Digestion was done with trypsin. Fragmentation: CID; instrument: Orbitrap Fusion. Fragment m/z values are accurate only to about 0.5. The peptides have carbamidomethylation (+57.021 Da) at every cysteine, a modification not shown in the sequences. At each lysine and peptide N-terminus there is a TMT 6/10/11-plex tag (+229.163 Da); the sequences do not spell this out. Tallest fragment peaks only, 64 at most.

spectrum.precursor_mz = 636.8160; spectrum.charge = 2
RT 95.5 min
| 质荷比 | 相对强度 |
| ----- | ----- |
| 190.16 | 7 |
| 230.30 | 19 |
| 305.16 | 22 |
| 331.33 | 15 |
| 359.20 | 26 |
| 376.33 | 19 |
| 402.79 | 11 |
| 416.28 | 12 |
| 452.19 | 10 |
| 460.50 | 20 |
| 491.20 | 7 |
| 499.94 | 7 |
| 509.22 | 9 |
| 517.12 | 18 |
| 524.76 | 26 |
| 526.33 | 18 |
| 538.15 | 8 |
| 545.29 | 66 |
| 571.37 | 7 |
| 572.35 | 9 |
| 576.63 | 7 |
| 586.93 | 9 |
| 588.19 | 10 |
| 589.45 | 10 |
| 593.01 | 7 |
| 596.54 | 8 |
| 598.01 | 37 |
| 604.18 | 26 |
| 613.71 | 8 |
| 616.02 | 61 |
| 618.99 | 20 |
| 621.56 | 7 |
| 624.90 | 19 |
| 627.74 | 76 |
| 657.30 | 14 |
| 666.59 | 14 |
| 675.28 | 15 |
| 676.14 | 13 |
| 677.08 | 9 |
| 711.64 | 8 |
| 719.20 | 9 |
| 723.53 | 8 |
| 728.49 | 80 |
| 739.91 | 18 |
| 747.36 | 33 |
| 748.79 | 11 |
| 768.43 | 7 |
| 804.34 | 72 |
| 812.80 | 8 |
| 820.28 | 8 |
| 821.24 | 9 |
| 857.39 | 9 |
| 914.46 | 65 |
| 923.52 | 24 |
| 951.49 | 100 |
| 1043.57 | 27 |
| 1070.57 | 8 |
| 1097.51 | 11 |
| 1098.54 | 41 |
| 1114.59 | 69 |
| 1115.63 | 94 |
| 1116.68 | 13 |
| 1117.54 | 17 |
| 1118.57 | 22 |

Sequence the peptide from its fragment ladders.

The precursor at m/z 636.8160 with charge 2+ has a neutral mass of 1271.617 Da.

The y series is read from the C-terminus and starts from water plus a proton (19.018):
y? 526.33: +507.31 = a gap of unknown composition
y? 657.30: +130.97 = M
y? 728.49: +71.19 = A
y? 857.39: +128.90 = E
y? 914.46: +57.07 = G
From the last y ion up to MH+: 358.16 = E with the terminal +229.16

Beginning at a proton (1.007), read the b ions from the N-terminus:
b1 359.20: +358.19 = E with the terminal +229.16
b2 416.28: +57.08 = G
b3 545.29: +129.01 = E
b5 747.36: +202.07 = a gap (could be A + M, or D + S, or T + T, in either order)
b6 804.34: +56.98 = G
b7 951.49: +147.15 = F
b8 1098.54: +147.05 = F
The last b ion falls 156.07 short of MH+ minus water, which corresponds to R

Peptide: EGEAMGFFR | calculated mass: 1271.617 Da.

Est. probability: 99%
Peak labels: y4 526.33, y5 +M 657.30, y6 +A 728.49, y7 +E 857.39, y8 +G 914.46, b1 +E 359.20, b2 +G 416.28, b3 +E 545.29, b5 +AM 747.36, b6 +G 804.34, b7 +F 951.49, b8 +F 1098.54, y2-NH3 305.16, y3-NH3 452.19, y4-NH3 509.22, a1 331.33, a8 1070.57, parent-H2O 2+ 627.74